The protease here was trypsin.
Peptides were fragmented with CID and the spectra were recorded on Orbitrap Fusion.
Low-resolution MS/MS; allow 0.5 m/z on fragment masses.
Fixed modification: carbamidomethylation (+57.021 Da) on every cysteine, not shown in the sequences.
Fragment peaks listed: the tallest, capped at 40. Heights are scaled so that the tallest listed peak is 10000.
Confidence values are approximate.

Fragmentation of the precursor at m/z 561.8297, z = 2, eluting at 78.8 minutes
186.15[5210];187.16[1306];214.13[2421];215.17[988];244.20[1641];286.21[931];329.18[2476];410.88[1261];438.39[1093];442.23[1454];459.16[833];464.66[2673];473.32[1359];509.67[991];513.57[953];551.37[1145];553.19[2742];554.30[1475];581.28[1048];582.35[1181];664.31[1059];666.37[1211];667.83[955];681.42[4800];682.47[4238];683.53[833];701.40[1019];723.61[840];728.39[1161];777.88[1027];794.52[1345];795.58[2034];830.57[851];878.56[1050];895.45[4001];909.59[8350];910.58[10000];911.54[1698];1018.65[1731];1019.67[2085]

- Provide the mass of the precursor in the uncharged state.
  (m/z − 1.00728) × 2 = 1121.645 Da.

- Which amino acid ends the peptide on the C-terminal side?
  Lysine (K)

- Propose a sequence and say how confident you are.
  NVDLPQVIPK
Estimated confidence: 0.99
Other contenders: -

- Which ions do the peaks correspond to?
  a2+	186.15
b2+	214.13
y2+	244.20
b3+	329.18
y4-H2O+	438.39
b4+	442.23
y6+	681.42
y7+	794.52
y8+	909.59

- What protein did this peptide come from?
  28S rRNA (cytosine(4447)-C(5))-methyltransferase (NOP2, P46087), residues 606 to 615.

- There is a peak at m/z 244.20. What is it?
  That peak, m/z 244.20, is y2+: the last 2 residues (PK), charge 1+.

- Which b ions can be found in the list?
  b2, b3 and b4.

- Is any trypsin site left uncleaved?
  Missed cleavages: none.